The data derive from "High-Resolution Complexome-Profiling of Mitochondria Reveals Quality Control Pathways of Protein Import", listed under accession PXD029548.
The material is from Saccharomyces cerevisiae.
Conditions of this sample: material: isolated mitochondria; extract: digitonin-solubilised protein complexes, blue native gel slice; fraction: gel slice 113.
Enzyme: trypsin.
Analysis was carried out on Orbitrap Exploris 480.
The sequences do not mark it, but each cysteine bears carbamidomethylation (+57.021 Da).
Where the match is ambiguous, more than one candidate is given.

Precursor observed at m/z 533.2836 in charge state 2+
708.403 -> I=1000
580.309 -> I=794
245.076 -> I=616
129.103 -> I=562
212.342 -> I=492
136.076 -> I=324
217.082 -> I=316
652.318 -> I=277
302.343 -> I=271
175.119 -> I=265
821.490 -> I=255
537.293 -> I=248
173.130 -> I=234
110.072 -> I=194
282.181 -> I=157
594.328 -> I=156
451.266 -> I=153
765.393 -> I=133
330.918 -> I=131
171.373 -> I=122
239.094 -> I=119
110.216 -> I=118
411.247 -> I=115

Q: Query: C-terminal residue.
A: Arginine, R.

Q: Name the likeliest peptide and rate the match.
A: DEIKEYLR (near certain)

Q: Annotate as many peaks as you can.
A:
y(5) 708.403
y(4) 580.309
b(2) 245.076
Y immonium 136.076
a(2) 217.082
y(1) 175.119
y(6) 821.490
y(3) 451.266
y(6)++ 411.247

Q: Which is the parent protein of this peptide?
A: Maintenance of telomere capping protein 3, mitochondrial (MTC3, P53077), residues 41 to 48.